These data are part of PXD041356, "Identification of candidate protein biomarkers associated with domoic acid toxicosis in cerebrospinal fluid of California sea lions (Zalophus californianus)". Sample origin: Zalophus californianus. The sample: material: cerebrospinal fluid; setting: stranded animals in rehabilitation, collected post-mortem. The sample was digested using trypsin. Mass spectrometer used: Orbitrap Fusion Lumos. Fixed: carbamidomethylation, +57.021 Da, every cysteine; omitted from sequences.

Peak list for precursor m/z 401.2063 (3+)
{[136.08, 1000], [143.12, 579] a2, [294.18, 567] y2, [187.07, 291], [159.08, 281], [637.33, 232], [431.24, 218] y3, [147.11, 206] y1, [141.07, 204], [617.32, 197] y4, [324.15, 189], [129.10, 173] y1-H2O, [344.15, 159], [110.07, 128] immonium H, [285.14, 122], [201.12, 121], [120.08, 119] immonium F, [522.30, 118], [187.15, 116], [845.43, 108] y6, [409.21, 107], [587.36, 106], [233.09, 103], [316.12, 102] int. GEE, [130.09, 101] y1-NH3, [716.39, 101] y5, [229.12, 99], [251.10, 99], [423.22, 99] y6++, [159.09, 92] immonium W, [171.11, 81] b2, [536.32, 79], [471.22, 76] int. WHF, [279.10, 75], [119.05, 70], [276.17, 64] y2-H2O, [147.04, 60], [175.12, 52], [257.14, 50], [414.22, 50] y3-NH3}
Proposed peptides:
1) AVGEEVWHFK (confident)
Modifications: none
Error: +3.6 ppm
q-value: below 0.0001
Source protein: Neural cell adhesion molecule 1 (NCAM1, A0A6J2BRR0)
Species: Zalophus californianus
Observed mass: 1200.597 Da
Order not fixed by the main ion series: A1-V2, G3-E4